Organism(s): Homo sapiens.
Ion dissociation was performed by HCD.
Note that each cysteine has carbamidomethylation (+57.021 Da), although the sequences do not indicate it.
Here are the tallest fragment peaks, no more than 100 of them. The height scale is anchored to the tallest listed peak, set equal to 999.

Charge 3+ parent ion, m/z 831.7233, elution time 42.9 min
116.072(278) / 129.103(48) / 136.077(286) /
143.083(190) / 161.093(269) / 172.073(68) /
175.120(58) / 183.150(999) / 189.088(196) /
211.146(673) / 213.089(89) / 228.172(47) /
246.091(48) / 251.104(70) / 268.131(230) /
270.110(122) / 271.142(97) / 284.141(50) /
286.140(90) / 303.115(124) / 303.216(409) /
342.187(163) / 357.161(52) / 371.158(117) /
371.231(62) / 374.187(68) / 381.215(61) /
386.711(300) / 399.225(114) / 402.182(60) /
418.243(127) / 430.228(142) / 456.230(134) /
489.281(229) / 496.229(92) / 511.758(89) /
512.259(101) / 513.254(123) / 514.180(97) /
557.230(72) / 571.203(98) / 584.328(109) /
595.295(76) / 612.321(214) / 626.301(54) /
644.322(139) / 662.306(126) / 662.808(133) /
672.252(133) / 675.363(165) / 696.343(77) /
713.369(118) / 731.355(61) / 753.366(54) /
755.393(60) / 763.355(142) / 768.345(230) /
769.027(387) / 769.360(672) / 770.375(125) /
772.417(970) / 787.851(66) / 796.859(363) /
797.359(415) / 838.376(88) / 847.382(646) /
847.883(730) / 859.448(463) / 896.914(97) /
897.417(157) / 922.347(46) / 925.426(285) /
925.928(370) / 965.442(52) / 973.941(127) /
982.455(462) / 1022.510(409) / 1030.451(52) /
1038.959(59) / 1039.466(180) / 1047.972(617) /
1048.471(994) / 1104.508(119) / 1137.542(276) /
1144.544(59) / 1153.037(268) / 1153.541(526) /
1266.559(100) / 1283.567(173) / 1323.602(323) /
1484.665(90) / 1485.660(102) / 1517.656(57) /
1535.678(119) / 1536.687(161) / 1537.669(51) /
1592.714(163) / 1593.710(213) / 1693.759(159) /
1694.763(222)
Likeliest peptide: STPIMNGVTGPDGEDYSPWADRK, 99%
Modified residues: none | Chemical formula: C107H161N29O38S | Protein's organism: Homo sapiens | Precursor neutral mass: 2492.148 Da | Order taken from the database: S1-T2, P11-D12, G13-E14, R22-K23
Fragment ions: y2 at 303.216 | y3 at 418.243 | y4 at 489.281 | y5 at 675.363 | y6 at 772.417 | y6^2+ at 386.711 | y7 at 859.448 | y7^2+ at 430.228 | y8 at 1022.510 | y8^2+ at 511.758 | y9 at 1137.542 | y11 at 1323.602 | y11^2+ at 662.306 | y13 at 1535.678 | y13^2+ at 768.345 | y14 at 1592.714 | y14^2+ at 796.859 | y15 at 1693.759 | y15^2+ at 847.382 | y16^2+ at 896.914 | y17^2+ at 925.426 | y18^2+ at 982.455 | y19^2+ at 1047.972 | y20^2+ at 1104.508 | y21^2+ at 1153.037 | y21^3+ at 769.027 | b2 at 189.088 | b3 at 286.140 | b4 at 399.225 | y1-18 at 129.103 | y6-17 at 755.393 | y13-18 at 1517.656 | y14-18^2+ at 787.851 | y15-18^2+ at 838.376 | y18-17^2+ at 973.941 | y19-18^2+ at 1038.959 | y19-17^2+ at 1039.466 | b3-18 at 268.131 | b4-18 at 381.215 | b5-18 at 512.259 | b6-18 at 626.301 | b12-17 at 1153.541 | a2 at 161.093 | a4 at 371.231 | int. NG at 172.073 | int. PI-28 at 183.150 | int. PI at 211.146 | int. PD at 213.089 | int. MN at 246.091 | int. YS at 251.104 | int. GPD at 270.110 | int. NGV at 271.142 | int. PW at 284.141 | int. MNG at 303.115 | int. PIM at 342.187 | int. TGPD at 371.158 | int. MNGV at 402.182 | int. PIMN at 456.230 | int. PIMNG at 513.254 | int. PDGED at 514.180 | int. PIMNGV at 612.321 | immonium Y at 136.077 | y11^2+ isotope at 662.808 | y21^3+ isotope at 769.360 | y14^2+ isotope at 797.359 | y15^2+ isotope at 847.883 | y16^2+ isotope at 897.417 | y17^2+ isotope at 925.928 | y19^2+ isotope at 1048.471 | y13 isotope at 1536.687 | y14 isotope at 1593.710 | y15 isotope at 1694.763